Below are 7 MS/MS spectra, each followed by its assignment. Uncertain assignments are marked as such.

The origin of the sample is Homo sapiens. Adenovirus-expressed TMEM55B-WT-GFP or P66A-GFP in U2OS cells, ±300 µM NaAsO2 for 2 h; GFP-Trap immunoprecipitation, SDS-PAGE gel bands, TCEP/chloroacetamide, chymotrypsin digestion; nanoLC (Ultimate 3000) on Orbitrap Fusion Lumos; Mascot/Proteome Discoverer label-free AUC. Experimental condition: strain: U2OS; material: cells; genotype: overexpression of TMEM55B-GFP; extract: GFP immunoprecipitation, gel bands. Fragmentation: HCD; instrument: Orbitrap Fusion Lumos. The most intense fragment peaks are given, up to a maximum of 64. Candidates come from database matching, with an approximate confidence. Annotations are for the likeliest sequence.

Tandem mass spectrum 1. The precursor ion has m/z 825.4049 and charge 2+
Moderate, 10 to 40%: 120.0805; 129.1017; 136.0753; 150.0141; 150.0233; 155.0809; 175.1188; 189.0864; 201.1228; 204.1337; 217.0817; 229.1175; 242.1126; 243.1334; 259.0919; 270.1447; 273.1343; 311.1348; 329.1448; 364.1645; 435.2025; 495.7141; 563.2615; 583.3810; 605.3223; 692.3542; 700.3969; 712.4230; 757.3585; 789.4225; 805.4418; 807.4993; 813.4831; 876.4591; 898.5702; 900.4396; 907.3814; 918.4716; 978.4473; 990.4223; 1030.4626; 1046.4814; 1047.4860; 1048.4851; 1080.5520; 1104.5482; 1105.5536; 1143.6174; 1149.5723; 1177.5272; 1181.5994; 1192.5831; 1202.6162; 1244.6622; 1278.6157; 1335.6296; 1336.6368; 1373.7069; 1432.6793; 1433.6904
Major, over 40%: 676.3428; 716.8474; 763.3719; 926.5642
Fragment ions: 700.40 = b6, 813.48 = b7, 926.56 = b8, 1143.62 = b10, 1244.66 = b11, 1373.71 = b12, 259.09 = y2-H2O, 898.57 = a8
ID: ITLRSELLGC(+57.02)TEEE, 0.90
Backbone bonds with an ion: 6 of 13
Measured neutral mass: 1648.795 Da

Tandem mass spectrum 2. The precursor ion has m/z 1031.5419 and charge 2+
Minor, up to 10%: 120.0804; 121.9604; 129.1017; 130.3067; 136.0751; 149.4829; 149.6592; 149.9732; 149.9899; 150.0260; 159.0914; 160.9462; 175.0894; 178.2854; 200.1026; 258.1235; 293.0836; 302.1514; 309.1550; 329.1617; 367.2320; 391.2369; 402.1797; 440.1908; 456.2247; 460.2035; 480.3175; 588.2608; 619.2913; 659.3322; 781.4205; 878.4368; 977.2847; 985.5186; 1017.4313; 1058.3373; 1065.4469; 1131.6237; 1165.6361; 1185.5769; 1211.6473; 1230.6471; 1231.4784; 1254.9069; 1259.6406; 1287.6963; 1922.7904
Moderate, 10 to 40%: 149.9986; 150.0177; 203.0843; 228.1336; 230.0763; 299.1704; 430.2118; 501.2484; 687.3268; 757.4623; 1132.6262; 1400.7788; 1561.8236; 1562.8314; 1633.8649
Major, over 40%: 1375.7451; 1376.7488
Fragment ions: 391.24 = y3, 757.46 = y7, 1131.62 = y10, 1375.75 = y12, 1561.82 = y13, 781.42 = y13^2, 203.08 = b2, 302.15 = b3, 430.21 = b4, 501.25 = b5, 687.33 = b6, 129.10 = y1-H2O, 175.09 = a2, 659.33 = a6, 299.17 = internal-VQA, 367.23 = internal-PLGV, 480.32 = internal-PLGVL, 619.29 = internal-PFTC(+57.02)L, 120.08 = F immonium, 159.09 = W immonium, 1132.63 = y10 13C, 1376.75 = y12 13C, 1562.83 = y13 13C
ID: AMVQAWPFTC(+57.02)LPLGVLMK, 0.90
Backbone bonds with an ion: 8 of 17
Measured neutral mass: 2061.069 Da

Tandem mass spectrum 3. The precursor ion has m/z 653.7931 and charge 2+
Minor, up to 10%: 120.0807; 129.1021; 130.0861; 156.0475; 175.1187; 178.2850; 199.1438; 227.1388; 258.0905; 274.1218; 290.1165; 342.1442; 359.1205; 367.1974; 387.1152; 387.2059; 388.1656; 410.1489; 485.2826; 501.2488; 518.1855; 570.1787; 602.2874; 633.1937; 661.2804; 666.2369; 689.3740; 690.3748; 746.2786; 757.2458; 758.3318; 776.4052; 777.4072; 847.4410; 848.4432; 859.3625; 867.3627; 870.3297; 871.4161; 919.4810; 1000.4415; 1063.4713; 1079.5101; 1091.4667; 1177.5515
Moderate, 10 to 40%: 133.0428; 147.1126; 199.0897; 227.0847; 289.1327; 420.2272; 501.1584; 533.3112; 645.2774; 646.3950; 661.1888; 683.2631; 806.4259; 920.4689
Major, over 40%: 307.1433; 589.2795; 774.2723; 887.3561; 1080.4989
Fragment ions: 147.11 = y1, 307.14 = y2, 420.23 = y3, 887.36 = b8, 1000.44 = b9, 129.10 = y1-H2O, 130.09 = y1-NH3, 289.13 = y2-H2O, 290.12 = y2-NH3, 859.36 = a8, 645.28 = p-NH3^2, 120.08 = F immonium, 133.04 = C(cam) immonium
ID: TYVGFDM(+15.99)GIC(+57.02)K, 0.80; other, 0.20
Measured neutral mass: 1305.572 Da

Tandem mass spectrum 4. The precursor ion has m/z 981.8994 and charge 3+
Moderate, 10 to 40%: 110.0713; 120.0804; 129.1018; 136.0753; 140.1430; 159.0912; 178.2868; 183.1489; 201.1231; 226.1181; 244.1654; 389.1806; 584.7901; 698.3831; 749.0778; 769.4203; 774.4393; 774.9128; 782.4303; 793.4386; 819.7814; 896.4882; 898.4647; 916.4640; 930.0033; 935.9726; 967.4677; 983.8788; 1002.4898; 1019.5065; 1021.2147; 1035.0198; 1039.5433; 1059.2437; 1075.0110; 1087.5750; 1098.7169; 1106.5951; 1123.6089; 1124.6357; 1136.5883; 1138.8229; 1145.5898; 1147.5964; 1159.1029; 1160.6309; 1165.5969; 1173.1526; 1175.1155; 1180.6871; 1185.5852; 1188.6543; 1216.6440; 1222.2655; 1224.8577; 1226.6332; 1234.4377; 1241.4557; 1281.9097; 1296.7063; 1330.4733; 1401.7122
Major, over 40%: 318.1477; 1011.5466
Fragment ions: 698.38 = y6, 769.42 = y7, 898.46 = y8, 1011.55 = y9, 1124.64 = y10, 1296.71 = y12, 1180.69 = b12
ID: GKLGELVDGLVVPSALVTAILEAPVTEPR, 0.90
Backbone bonds with an ion: 7 of 28
Measured neutral mass: 2942.676 Da

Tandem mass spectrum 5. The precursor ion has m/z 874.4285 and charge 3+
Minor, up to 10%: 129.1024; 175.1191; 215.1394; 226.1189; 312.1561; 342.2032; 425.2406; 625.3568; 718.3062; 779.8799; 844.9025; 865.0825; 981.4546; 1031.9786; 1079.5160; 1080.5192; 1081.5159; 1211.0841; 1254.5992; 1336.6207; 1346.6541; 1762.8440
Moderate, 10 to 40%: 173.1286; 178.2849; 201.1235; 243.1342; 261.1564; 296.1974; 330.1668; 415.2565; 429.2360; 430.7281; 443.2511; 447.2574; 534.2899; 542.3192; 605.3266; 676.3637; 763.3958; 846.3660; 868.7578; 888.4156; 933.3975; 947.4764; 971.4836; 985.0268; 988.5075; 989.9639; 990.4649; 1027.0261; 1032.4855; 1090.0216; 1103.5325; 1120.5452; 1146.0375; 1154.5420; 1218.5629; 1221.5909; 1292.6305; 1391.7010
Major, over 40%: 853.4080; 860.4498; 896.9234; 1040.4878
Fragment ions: 261.16 = y2, 447.26 = y4, 534.29 = y5, 605.33 = y6, 676.36 = y7, 763.40 = y8, 860.45 = y9, 430.73 = y9^2, 988.51 = y10, 1103.53 = y11, 1218.56 = y12, 1346.65 = y13, 853.41 = y16^2, 896.92 = y17^2, 989.96 = y18^2, 1040.49 = y19^2, 1090.02 = y20^2, 1154.54 = y21^2, 1211.08 = y22^2, 1254.60 = y23^2, 201.12 = b2, 443.25 = b4, 542.32 = b5, 129.10 = y1-H2O, 971.48 = y10-NH3, 888.42 = y17-NH3^2, 981.45 = y18-NH3^2, 1031.98 = y19-NH3^2, 1081.52 = y20-NH3^2, 1146.04 = y21-NH3^2, 296.20 = b3-H2O, 425.24 = b4-H2O, 625.36 = b6-H2O, 173.13 = a2, 415.26 = a4, 868.76 = p-NH3^3, 215.14 = internal-LE-CO, 226.12 = internal-QP, 243.13 = internal-LE, 312.16 = internal-SLE-H2O, 330.17 = internal-SLE, 342.20 = internal-LEV, 429.24 = internal-SLEV, 718.31 = internal-PFDKDD, 990.46 = y18^2 13C, 1032.49 = y19-NH3^2 13C
ID: LSLEVTWSPFDKDDQPSAASSVNK, 0.99
Backbone bonds with an ion: 19 of 23
Measured neutral mass: 2620.264 Da

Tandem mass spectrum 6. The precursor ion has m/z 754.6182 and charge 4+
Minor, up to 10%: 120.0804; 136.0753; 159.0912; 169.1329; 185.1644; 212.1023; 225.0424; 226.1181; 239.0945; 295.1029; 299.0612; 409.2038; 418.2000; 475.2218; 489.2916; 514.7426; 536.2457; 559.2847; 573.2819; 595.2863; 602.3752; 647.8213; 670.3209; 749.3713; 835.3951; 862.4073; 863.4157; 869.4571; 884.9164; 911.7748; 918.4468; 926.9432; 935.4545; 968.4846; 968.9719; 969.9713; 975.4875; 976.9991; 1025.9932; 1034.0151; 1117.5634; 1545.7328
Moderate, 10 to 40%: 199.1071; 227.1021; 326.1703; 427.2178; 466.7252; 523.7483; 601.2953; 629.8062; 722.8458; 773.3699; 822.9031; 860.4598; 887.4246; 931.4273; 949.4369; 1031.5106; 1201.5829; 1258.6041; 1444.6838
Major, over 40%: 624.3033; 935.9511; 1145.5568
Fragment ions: 489.29 = y3, 602.38 = y4, 860.46 = y6, 975.49 = y7, 1201.58 = y9, 601.30 = y9^2, 1258.60 = y10, 629.81 = y10^2, 1444.68 = y11, 722.85 = y11^2, 1545.73 = y12, 773.37 = y12^2, 822.90 = y13^2, 887.42 = y14^2, 935.95 = y15^2, 624.30 = y15^3, 1034.02 = y17^2, 911.77 = y23^3, 935.45 = y24^3, 212.10 = b3, 862.41 = b9, 949.44 = b10, 475.22 = b10^2, 523.75 = b11^2, 1145.56 = b12, 573.28 = b12^2, 926.94 = y15-H2O^2, 931.43 = b10-H2O, 514.74 = b11-H2O^2, 1117.56 = a12, 199.11 = internal-PE-CO, 226.12 = internal-GPA, 227.10 = internal-PE, 326.17 = internal-VPE, 427.22 = internal-PEVT, 670.32 = internal-PEVTWG, 159.09 = W immonium, 863.42 = b9 13C
ID: GGPAEVVHDSPVPEVTWGPEDEELWRK, 0.99
Backbone bonds with an ion: 16 of 26
Measured neutral mass: 3014.444 Da

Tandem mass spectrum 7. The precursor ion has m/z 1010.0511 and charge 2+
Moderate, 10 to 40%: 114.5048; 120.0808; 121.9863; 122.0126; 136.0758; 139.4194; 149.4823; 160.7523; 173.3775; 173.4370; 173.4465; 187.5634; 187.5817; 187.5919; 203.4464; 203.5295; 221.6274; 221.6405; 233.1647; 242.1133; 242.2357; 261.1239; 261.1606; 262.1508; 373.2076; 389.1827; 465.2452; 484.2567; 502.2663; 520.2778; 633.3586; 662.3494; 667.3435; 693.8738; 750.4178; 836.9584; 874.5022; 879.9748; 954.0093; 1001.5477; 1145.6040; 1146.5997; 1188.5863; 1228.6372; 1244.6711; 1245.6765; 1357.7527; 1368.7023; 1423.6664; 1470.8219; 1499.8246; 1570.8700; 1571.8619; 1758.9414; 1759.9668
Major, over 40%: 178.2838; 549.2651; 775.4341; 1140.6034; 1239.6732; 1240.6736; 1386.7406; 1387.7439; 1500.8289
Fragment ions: 262.15 = y2, 549.27 = y5, 662.35 = y6, 775.43 = y7, 874.50 = y8, 1140.60 = y10, 1239.67 = y11, 1386.74 = y12, 693.87 = y12^2, 1499.82 = y13, 750.42 = y13^2, 1570.87 = y14, 1758.94 = y16, 879.97 = y16^2, 261.16 = b2, 520.28 = b5, 633.36 = b6, 1145.60 = b10, 1244.67 = b11, 1357.75 = b12, 502.27 = b5-H2O, 233.16 = a2, 1001.55 = p-NH3^2, 373.21 = internal-STAL, 465.25 = internal-VEHV, 120.08 = F immonium, 1146.60 = b10 13C, 1240.67 = y11 13C, 1387.74 = y12 13C, 1500.83 = y13 13C, 1571.86 = y14 13C
ID: IFSTALFVEHVLLGTESR, 0.99
Backbone bonds with an ion: 11 of 17
Measured neutral mass: 2018.088 Da